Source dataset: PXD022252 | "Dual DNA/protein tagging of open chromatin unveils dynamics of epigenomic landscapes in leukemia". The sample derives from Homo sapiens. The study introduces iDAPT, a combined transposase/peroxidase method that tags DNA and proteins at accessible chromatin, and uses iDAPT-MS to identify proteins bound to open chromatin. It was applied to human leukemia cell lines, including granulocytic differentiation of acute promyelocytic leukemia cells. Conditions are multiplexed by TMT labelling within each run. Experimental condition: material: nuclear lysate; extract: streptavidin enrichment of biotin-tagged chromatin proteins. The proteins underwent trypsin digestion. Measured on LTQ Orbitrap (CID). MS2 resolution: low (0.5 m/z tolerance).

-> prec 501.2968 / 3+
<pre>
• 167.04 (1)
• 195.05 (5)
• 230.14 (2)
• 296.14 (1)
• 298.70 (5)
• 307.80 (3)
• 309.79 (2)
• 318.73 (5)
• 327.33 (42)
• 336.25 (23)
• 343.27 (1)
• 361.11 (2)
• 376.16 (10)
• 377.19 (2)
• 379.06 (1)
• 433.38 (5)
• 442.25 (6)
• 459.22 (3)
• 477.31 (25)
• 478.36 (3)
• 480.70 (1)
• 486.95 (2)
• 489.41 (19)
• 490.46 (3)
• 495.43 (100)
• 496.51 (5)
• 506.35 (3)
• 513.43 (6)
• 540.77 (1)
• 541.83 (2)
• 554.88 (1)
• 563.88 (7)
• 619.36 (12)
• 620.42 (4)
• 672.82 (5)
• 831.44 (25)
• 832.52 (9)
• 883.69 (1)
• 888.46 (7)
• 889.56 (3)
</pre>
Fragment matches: parent-H2O+++ (495.43), y4-H2O++ (327.33), b5+ (831.44), y2+ (477.31), y4++ (336.25), b3+ (619.36), y1+ (376.16), b5+ isotope (832.52), b8++ (563.88), b6+ (888.46), y6++ (442.25), b7++ (513.43), y6-H2O++ (433.38), b3+ isotope (620.42), y3++ (307.80), b6+ isotope (889.56), y2-H2O+ (459.22), b2+ (506.35), y1+ isotope (377.19)
Peptide: (+229.16)-IYIPDGHTK(+229.16) (0.99)
Modified residues: a TMT 6/10/11-plex tag on the N-terminus and a TMT 6/10/11-plex tag on K9 | Molecular formula: C64[13C]8H114N14[15N]2O18 | Calculated monoisotopic mass: 1500.8706 Da | Mass error: -1.4 ppm | Matched intensity: 81% | Bond coverage: 6 of 8 | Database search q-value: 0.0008 | From protein: Bifunctional glutamate/proline--tRNA ligase (EPRS1, P07814) | Position in protein: 700-708 | Neutral mass: 1500.869 Da | Termini: one end was not made by the enzyme | Stretches of unproven order: I1-Y2, P4-D5